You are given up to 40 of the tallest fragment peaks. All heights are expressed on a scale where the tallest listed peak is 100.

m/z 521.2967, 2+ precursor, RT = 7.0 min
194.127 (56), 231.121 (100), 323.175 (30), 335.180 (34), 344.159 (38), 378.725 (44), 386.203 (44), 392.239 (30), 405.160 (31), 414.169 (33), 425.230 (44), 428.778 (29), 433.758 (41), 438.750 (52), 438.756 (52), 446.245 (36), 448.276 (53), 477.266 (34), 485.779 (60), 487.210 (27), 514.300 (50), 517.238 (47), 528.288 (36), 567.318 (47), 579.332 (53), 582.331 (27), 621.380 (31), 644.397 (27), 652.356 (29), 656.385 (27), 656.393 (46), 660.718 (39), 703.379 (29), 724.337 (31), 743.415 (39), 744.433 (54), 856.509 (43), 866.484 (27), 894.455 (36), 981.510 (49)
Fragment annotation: 528.288 y4; 656.385 y5 +K; 743.415 y6 +S; 856.509 y7 +L; 485.779 y8 2+ +N; 386.203 b4; 514.300 b5 +K; 438.756 b8 2+ +HPK; 477.266 y8-NH3 2+
Candidate: ANLSKHPKF
Chance of being right: 0.99
Runners-up: none in contention
Calculated monoisotopic mass: 1040.5767 Da
Mass error: +2.0 ppm
Organism: Mus musculus
Order not fixed by the main ion series: H6-K8

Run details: The specimen is from Mus musculus. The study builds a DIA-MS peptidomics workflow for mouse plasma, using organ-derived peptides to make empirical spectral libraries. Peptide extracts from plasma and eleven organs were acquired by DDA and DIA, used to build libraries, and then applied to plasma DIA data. Note that the peptides were measured with no protease digestion. What were the spectra measured on? timsTOF HT.